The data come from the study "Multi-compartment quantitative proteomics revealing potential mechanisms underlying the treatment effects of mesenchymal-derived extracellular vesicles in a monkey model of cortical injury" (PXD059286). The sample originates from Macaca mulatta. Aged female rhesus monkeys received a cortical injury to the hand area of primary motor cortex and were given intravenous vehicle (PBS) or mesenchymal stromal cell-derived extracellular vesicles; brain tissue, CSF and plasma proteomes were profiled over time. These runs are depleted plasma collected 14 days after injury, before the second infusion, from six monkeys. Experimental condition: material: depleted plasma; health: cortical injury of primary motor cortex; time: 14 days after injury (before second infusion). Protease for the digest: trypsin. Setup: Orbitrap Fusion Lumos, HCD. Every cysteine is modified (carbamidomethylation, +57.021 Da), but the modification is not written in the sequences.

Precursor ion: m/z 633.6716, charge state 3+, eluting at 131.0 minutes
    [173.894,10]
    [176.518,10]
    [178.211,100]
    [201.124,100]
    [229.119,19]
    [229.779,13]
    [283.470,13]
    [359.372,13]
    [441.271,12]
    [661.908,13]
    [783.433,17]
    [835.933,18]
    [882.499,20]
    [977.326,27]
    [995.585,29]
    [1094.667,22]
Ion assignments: {"y6": 783.433, "y7 +V": 882.499, "y8 +L": 995.585, "b2 +DL": 229.119, "a2": 201.124}
Best match: DLSSETTAVLVNHMLLR, very likely, 90%
PTMs: none; Theoretical neutral mass: 1897.9931 Da; Precursor mass error: -0.1 ppm; Matched intensity: 42%; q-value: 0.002; Precursor neutral mass: 1897.993 Da; Order taken from the database: D1-L2, S3-V9, N12-R17